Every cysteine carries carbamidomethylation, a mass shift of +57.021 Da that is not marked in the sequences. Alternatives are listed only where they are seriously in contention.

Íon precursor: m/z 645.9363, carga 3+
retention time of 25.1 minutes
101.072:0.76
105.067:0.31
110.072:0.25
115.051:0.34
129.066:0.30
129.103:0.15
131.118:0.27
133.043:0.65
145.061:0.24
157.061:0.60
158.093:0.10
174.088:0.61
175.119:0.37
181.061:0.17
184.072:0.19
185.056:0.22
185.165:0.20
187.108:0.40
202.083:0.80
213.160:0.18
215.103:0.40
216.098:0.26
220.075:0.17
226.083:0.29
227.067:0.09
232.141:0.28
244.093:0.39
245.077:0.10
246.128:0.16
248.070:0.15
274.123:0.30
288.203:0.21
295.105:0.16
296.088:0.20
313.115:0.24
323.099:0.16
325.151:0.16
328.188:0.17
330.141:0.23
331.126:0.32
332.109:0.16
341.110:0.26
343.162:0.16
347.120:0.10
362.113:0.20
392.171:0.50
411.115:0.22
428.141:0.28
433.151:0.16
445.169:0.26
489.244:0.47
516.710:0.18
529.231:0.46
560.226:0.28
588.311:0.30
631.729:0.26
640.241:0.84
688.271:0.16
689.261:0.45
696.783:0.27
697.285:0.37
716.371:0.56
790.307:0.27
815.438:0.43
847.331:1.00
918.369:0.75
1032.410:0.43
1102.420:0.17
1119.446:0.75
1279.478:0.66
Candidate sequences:
#1 NSQDVICSNAGTCHCGR	very strong, 99%
Bond coverage: 15 of 16
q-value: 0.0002
Protein: Integrin beta-like protein 1 (ITGBL1, A0A9L0SZM1)
Residues: 145-161
Stretches of unproven order: N1-S2
Fragment assignments: immonium Q 101.072 | immonium H 110.072 | AG internal 129.066 | immonium C(cam) 133.043 | y1-NH3 158.093 | a2 174.088 | y1 175.119 | b2-H2O 184.072 | b2-NH3 185.056 | VI-CO internal 185.165 | DV-CO internal 187.108 | b2 202.083 | VI internal 213.160 | DV internal 215.103 | SQ internal 216.098 | CS-CO internal 220.075 | y2 232.141 | QD internal 244.093 | IC-CO internal 246.128 | CS internal 248.070 | IC internal 274.123 | b3-NH3 313.115 | DVI internal 328.188 | b3 330.141 | SQD internal 331.126 | QDV internal 343.162 | CSN internal 362.113 | y3 392.171 | b4-NH3 428.141 | CSNA internal 433.151 | b4 445.169 | y9²⁺ 516.710 | y4 529.231 | y10²⁺ 560.226 | y11-NH3²⁺ 631.729 | y11²⁺ 640.241 | y12-NH3²⁺ 688.271 | y5 689.261 | y12²⁺ 696.783 | y12²⁺ iso1 697.285 | y6 790.307 | y7 847.331 | y8 918.369 | y9 1032.410 | y10-NH3 1102.420 | y10 1119.446 | y11 1279.478
Probable co-eluting peptide: SGSDEVQVGQER (2+), giving b2 145.061 | b4 347.120 | y4 489.244 | y5 588.311 | y6 716.371 | y7 815.438

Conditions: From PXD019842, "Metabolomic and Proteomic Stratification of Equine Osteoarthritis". The sample was taken from Equus caballus. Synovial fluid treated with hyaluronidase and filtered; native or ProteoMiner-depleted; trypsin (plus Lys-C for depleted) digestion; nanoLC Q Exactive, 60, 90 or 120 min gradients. Sample details: material: synovial fluid; extract: ProteoMiner depleted. Peptides were generated by digestion with trypsin. Source instrument: Q Exactive.